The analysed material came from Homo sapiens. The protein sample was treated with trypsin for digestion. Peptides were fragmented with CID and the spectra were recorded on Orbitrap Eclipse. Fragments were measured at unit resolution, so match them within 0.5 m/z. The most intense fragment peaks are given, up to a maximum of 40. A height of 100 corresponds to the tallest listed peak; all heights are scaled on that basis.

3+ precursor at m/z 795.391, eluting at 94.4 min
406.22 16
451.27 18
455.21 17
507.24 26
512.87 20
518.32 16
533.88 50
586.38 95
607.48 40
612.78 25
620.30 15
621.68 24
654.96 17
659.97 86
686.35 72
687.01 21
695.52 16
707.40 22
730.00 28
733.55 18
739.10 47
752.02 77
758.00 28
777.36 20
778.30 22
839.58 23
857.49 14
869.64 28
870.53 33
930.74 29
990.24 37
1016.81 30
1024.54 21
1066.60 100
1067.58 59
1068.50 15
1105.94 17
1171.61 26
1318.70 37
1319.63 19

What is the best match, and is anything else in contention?
  [+304.2071]-SSEMGLDFFPVYSITAC[+57.0215]R 0.99

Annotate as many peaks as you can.
406.22 = y3, 507.24 = y4, 620.30 = y5, 707.40 = y6, 870.53 = y7, 1066.60 = y9, 533.88 = y9²⁺, 607.48 = y10²⁺, 1024.54 = b7, 512.87 = b7²⁺, 1171.61 = b8, 586.38 = b8²⁺, 1318.70 = b9, 659.97 = b9²⁺, 758.00 = b11²⁺, 839.58 = b12²⁺, 990.24 = b15²⁺, 1105.94 = b17²⁺, 930.74 = b14-H2O²⁺, 1016.81 = b16-H2O²⁺, 451.27 = a2, 1067.58 = y9 iso1, 1319.63 = b9 iso1